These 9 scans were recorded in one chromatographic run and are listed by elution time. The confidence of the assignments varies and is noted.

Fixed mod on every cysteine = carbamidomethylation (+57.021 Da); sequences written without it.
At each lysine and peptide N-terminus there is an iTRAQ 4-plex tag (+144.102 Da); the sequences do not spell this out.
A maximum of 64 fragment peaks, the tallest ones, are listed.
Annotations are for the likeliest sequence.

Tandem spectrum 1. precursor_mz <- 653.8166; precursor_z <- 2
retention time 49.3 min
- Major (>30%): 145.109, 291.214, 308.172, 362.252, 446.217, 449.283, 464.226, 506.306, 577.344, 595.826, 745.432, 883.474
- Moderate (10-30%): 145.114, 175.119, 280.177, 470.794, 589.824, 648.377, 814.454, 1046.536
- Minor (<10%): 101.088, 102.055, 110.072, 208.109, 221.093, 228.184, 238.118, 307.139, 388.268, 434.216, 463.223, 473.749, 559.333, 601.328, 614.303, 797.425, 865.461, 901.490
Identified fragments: {"y1 +K": 291.21, "y2 +A": 362.25, "y3 +S": 449.28, "y4 +G": 506.31, "y5 +A": 577.34, "y6 +A": 648.38, "y7 +P": 745.43, "b1 +Y": 308.17, "y5-H2O": 559.33, "y8-H3PO4": 814.45, "y9-H3PO4": 901.49, "b3-H3PO4": 464.23, "a1": 280.18, "intact tag": 145.11}
Match: YSS[Phospho]PAAGSAK, probable

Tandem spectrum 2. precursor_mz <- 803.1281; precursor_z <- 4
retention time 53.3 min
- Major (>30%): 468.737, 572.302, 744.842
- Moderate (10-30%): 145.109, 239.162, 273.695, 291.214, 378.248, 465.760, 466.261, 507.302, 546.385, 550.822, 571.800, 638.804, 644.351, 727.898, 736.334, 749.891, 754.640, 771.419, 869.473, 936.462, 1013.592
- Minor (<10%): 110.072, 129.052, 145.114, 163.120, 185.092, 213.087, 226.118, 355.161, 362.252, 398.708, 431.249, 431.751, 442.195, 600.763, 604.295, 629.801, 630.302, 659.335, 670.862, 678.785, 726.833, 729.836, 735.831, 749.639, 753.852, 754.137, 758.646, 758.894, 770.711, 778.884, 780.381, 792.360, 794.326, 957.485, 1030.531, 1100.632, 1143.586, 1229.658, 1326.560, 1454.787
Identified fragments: {"y1 +K": 291.21, "y2 +S": 378.25, "y4 +HE": 644.35, "y6 +PK": 1013.59, "y6 2+": 507.30, "y7 +S": 1100.63, "y7 2+": 550.82, "y8 +E": 1229.66, "y10 +PQ": 1454.79, "y10 2+": 727.90, "y11 2+ +S": 771.42, "y13 2+ +PV": 869.47, "b6 2+": 398.71, "y9-NH3 2+": 670.86, "b8-H3PO4": 936.46, "b8-H3PO4 2+": 468.74, "b10-H2O 2+": 600.76, "b11-H3PO4 2+": 604.30, "int(PS)": 185.09, "int(PQ)": 226.12, "int(PQE)": 355.16, "int(SPQE)": 442.20, "Imm-H": 110.07, "intact tag": 145.11}
Match: ASSSYRGT[Phospho]PSSS[Phospho]PVSPQESPKHESK, likely / ASSSYRGT[Phospho]PS[Phospho]SSPVSPQESPKHESK, unlikely
The fragments leave the site open.

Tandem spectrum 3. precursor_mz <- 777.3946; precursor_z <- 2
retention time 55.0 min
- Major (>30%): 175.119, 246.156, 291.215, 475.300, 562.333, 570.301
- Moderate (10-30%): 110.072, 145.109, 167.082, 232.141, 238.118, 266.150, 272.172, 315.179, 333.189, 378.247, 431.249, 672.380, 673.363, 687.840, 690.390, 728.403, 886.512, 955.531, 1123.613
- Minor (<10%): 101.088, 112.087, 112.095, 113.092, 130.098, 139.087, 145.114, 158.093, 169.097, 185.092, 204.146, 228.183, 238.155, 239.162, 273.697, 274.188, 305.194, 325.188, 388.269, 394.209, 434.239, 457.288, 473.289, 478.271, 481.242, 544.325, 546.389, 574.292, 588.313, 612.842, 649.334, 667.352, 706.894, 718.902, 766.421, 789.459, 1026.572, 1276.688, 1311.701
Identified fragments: {"y1 +K": 291.22, "y2 +S": 378.25, "y3 +P": 475.30, "y4 +S": 562.33, "y5 +Q": 690.39, "y6 +V": 789.46, "y7 +P": 886.51, "b1 +S": 232.14, "b2 +T": 333.19, "y1-NH3": 274.19, "y3-H2O": 457.29, "y4-H2O": 544.33, "y5-H2O": 672.38, "y5-NH3": 673.36, "y8-H3PO4": 955.53, "y8-H3PO4 2+": 478.27, "y9-H3PO4": 1026.57, "y11-H3PO4 2+": 612.84, "b2-H2O": 315.18, "b5-H3PO4": 570.30, "b6-H3PO4": 667.35, "b7-H3PO4": 766.42, "a1": 204.15, "a2": 305.19, "prec-H3PO4 2+": 728.40, "int(SP-H2O)": 167.08, "int(PA)": 169.10, "int(SP)": 185.09, "int(PVQ)": 325.19, "intact tag": 145.11}
Match: STPAS[Phospho]PVQSPSK, confident

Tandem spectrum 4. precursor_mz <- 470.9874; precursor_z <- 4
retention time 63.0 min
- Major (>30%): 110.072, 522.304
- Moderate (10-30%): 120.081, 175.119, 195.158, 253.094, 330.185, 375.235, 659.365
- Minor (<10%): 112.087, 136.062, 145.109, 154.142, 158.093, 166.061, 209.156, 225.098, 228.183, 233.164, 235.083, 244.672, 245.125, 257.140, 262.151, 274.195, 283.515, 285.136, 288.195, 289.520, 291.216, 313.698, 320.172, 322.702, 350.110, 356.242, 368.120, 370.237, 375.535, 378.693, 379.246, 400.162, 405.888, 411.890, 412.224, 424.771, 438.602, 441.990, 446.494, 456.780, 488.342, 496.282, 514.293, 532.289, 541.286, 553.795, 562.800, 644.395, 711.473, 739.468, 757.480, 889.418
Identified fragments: {"y1 +R": 175.12, "y2 +S": 262.15, "y3 +L": 375.24, "y4 +F": 522.30, "y5 +H": 659.37, "y5 2+": 330.19, "y7 +DD": 889.42, "b1 2+ +K": 209.16, "b2 +A": 488.34, "b3 2+ +S": 288.20, "y1-NH3": 158.09, "y2-NH3": 245.13, "y6-H2O 2+": 378.69, "b4-H3PO4": 644.40, "b4-H3PO4 2+": 322.70, "b5-H3PO4": 757.48, "b5-H3PO4 2+": 379.25, "b8-H3PO4 2+": 562.80, "prec-H3PO4 4+": 446.49, "int(HD-CO)": 225.10, "int(HD)": 253.09, "int(HF-CO)": 257.14, "int(HF)": 285.14, "int(SS[Phospho]L-H2O)": 350.11, "int(SS[Phospho]L)": 368.12, "int(DHF)": 400.16, "Imm-H": 110.07, "Imm-R-NH3": 112.09, "Imm-F": 120.08, "intact tag": 145.11}
Match: KASS[Phospho]LHDDHFLSR, likely / KAS[Phospho]SLHDDHFLSR, unlikely
The fragments leave the site open.

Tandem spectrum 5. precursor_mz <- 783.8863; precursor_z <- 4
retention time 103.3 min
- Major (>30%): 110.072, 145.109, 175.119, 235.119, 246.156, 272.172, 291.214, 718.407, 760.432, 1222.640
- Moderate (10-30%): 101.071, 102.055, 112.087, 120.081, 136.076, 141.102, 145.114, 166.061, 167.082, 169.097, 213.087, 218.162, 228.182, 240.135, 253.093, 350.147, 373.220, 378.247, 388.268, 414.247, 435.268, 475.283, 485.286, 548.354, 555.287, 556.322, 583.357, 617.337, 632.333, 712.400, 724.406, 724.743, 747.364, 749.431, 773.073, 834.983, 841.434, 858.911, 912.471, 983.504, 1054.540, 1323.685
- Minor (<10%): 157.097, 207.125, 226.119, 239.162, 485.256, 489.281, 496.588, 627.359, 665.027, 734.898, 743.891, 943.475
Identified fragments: {"y1 +K": 291.21, "y2 +S": 378.25, "y3 +G": 435.27, "y4 +L": 548.35, "y6 +PD": 760.43, "y9 2+ +PHD": 555.29, "b4": 489.28, "b5 +Q": 617.34, "int(PHD)": 350.15, "Imm-Q": 101.07, "Imm-E": 102.06, "Imm-H": 110.07, "Imm-R-NH3": 112.09, "intact tag": 145.11}
Match: SSGLQT[Phospho]PECLSREGSPIPHDPDLGSK, likely / SSGLQTPECLSREGS[Phospho]PIPHDPDLGSK, unlikely
The fragments leave the site open.

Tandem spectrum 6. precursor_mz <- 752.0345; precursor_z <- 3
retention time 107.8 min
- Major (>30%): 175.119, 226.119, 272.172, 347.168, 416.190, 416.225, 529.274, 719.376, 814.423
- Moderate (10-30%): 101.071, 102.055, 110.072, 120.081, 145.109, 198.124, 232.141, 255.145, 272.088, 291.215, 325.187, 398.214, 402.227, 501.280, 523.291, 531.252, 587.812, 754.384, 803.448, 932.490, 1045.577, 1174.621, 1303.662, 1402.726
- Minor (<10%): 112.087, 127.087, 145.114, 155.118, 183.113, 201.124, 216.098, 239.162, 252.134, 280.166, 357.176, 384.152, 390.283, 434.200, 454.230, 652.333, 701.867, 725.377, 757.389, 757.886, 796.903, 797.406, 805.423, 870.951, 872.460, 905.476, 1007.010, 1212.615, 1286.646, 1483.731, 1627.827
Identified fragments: {"y1 +R": 175.12, "y2 +P": 272.17, "y4 +GS": 416.23, "y5 +D": 531.25, "y6 +K": 803.45, "y6 2+": 402.23, "y7 +E": 932.49, "y8 +L": 1045.58, "y8 2+": 523.29, "y9 +E": 1174.62, "y9 2+": 587.81, "y10 +E": 1303.66, "y10 2+": 652.33, "y11 +V": 1402.73, "y11 2+": 701.87, "y13 +PQ": 1627.83, "y13 2+": 814.42, "b1 +S": 232.14, "b2 +D": 347.17, "y2-NH3": 255.15, "y4-H2O": 398.21, "y12-NH3 2+": 757.39, "y13-H2O 2+": 805.42, "y15-H3PO4 2+": 905.48, "b3-H3PO4": 416.19, "b4-H3PO4": 529.27, "b6-H3PO4": 754.38, "prec-H3PO4 3+": 719.38, "int(PQ-CO)": 198.12, "int(PQ)": 226.12, "int(PQV)": 325.19, "int(QVE)": 357.18, "int(PQVE)": 454.23, "Imm-Q": 101.07, "Imm-E": 102.06, "Imm-R-NH3": 112.09, "intact tag": 145.11, "y12-NH3 2+ iso1": 757.89}
Match: SDS[Phospho]LPQVEELEKDGSPR, confident

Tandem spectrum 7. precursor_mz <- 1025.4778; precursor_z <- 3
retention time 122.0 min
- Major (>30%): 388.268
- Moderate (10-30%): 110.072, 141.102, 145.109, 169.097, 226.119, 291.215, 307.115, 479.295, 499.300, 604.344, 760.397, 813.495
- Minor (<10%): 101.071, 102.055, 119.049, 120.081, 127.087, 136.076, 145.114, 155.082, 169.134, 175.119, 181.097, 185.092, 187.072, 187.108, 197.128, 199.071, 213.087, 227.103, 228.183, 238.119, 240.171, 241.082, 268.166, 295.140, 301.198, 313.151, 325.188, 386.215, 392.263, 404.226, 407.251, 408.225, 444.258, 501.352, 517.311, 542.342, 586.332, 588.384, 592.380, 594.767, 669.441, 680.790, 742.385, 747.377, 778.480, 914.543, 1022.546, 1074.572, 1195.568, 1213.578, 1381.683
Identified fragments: {"y1 +K": 291.22, "y2 +T": 392.26, "y3 +S": 479.30, "y4 +L": 592.38, "y6 +SV": 778.48, "y8 +DE": 1022.55, "b5": 747.38, "b9-H3PO4 2+": 594.77, "b11-H3PO4 2+": 680.79, "Imm-Q": 101.07, "Imm-E": 102.06, "intact tag": 145.11}
Match: TRTEDS[Phospho]EQDGDLDGPVIDESVLSTK, probable

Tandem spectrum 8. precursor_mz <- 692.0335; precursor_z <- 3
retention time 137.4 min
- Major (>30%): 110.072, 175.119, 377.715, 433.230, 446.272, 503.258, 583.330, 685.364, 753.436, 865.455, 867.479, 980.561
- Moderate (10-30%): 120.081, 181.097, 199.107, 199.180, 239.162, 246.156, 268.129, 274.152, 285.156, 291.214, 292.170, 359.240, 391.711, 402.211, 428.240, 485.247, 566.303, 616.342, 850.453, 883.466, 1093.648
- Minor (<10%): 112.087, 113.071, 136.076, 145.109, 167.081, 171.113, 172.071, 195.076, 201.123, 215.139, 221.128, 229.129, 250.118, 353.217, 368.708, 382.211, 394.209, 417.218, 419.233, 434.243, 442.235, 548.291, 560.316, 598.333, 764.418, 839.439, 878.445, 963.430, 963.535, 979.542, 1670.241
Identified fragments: {"y1 +R": 175.12, "y2 +A": 246.16, "y3 +I": 359.24, "y4 +S": 446.27, "y5 +H": 583.33, "y5 2+": 292.17, "y7 +GL": 753.44, "y8 +N": 867.48, "y8 2+": 434.24, "y9 +I": 980.56, "y10 +I": 1093.65, "b1 +E": 274.15, "b2 +Q": 402.21, "b3 +T": 503.26, "b4 +L": 616.34, "y2-NH3": 229.13, "y5-NH3": 566.30, "y7-NH3 2+": 368.71, "y8-NH3": 850.45, "y9-NH3": 963.54, "b3-H2O": 485.25, "b4-H2O": 598.33, "b5-H3PO4": 685.36, "b7-H3PO4": 883.47, "b7-H2O": 963.43, "int(GL)": 171.11, "int(NG)": 172.07, "int(PT-H2O)": 181.10, "int(PT)": 199.11, "int(SI)": 201.12, "int(TL)": 215.14, "int(ING)": 285.16, "Imm-H": 110.07, "Imm-R-NH3": 112.09, "intact tag": 145.11}
Match: EQTLS[Phospho]PTIINGLHSIAR, confident

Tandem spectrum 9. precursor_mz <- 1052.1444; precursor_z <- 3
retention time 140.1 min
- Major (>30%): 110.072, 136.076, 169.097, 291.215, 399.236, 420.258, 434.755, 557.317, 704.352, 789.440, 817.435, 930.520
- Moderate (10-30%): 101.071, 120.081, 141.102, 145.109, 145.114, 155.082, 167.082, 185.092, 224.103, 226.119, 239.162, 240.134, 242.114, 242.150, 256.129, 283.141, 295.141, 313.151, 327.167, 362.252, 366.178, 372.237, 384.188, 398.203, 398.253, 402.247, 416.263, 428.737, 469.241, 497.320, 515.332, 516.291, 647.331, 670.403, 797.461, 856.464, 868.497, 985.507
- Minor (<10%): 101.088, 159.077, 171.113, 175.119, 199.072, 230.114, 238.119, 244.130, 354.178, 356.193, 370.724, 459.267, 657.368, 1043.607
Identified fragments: {"y1 +K": 291.22, "y2 +E": 420.26, "y3 +H": 557.32, "y4 +I": 670.40, "y6 +GE": 856.46, "y6 2+": 428.74, "y7 +E": 985.51, "b2 +VQ": 372.24, "b3 +S": 459.27, "b4 +G": 516.29, "b5 +M": 647.33, "b6 +G": 704.35, "b7 +L": 817.44, "b8 +I": 930.52, "b9 +L": 1043.61, "y2-H2O": 402.25, "a7": 789.44, "int(GL)": 171.11, "int(LQ)": 242.15, "Imm-Q": 101.07, "Imm-H": 110.07, "Imm-Y": 136.08, "intact tag": 145.11}
Match: VQSGMGLILQGYES[Phospho]GS[Phospho]EEEGEIHEK, unlikely / VQSGMGLILQGY[Phospho]ES[Phospho]GSEEEGEIHEK, unlikely / VQSGMGLILQGY[Phospho]ESGS[Phospho]EEEGEIHEK, unlikely
The fragments leave the site open.

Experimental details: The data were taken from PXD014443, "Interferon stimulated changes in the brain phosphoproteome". Sample organism: Mus musculus. The study asks how type I interferon (IFN-α) changes protein phosphorylation in the brain. Primary mouse microglia and astrocytes were treated with IFN-α for 0, 5, 15 and 30 min, and cerebella of transgenic GIFN39 mice with brain-targeted IFN-α production were compared with wild-type mice. Conditions were multiplexed with isobaric labels, and peptides were split into phospho-enriched and non-phosphorylated populations with HILIC fractionation. Conditions of this sample: material: primary astrocytes; extract: singly phosphorylated peptides; fraction: 2. Peptides were generated by digestion with trypsin. Analysis was carried out on Q Exactive.